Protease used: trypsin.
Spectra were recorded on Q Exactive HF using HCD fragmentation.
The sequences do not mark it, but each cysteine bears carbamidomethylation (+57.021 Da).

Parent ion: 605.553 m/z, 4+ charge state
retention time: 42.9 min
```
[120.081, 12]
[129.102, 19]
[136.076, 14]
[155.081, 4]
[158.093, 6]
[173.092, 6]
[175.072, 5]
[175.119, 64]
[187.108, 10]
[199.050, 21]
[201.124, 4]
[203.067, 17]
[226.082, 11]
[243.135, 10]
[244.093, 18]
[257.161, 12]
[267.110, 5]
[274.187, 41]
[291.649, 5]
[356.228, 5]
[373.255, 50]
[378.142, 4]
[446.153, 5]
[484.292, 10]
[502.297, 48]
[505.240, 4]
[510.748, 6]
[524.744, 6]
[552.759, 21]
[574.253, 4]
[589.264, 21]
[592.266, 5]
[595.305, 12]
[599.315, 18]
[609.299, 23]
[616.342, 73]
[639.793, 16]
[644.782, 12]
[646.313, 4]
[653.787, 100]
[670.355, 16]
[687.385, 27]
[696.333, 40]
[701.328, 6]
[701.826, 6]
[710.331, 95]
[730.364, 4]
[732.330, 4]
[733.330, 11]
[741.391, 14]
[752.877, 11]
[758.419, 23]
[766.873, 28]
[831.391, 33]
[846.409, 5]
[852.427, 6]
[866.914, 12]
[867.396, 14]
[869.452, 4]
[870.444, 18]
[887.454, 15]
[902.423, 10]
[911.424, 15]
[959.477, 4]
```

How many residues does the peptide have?
It has 22 residues.

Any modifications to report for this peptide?
None.

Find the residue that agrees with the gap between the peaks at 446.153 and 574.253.
The gap amounts to 128.100; the matching residue is lysine (K) at residue mass 128.095.

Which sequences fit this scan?
SDAGDKISHHEEIIEAANEVVR (0.99)

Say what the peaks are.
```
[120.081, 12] none
[129.102, 19] none
[136.076, 14] none
[155.081, 4] none
[158.093, 6] y1-NH3
[173.092, 6] none
[175.072, 5] a2
[175.119, 64] y1
[187.108, 10] none
[199.050, 21] none
[201.124, 4] int(IS)
[203.067, 17] b2
[226.082, 11] int(NE-H2O)
[243.135, 10] int(EI)
[244.093, 18] int(NE)
[257.161, 12] y2-NH3
[267.110, 5] int(HE)
[274.187, 41] y2
[291.649, 5] none
[356.228, 5] y3-NH3
[373.255, 50] y3
[378.142, 4] none
[446.153, 5] b5
[484.292, 10] y4-H2O
[502.297, 48] y4
[505.240, 4] none
[510.748, 6] none
[524.744, 6] b10^2
[552.759, 21] none
[574.253, 4] b6
[589.264, 21] b11^2
[592.266, 5] none
[595.305, 12] none
[599.315, 18] y5-NH3
[609.299, 23] none
[616.342, 73] y5
[639.793, 16] none
[644.782, 12] b12-H2O^2
[646.313, 4] none
[653.787, 100] b12^2
[670.355, 16] y6-NH3
[687.385, 27] y6
[696.333, 40] none
[701.328, 6] b13-H2O^2
[701.826, 6] b13-NH3^2
[710.331, 95] b13^2
[730.364, 4] none
[732.330, 4] none
[733.330, 11] none
[741.391, 14] y7-NH3
[752.877, 11] none
[758.419, 23] y7
[766.873, 28] b14^2
[831.391, 33] b15^2
[846.409, 5] none
[852.427, 6] none
[866.914, 12] b16^2
[867.396, 14] none
[869.452, 4] y8-H2O
[870.444, 18] y8-NH3
[887.454, 15] y8
[902.423, 10] b17^2
[911.424, 15] b9
[959.477, 4] none
```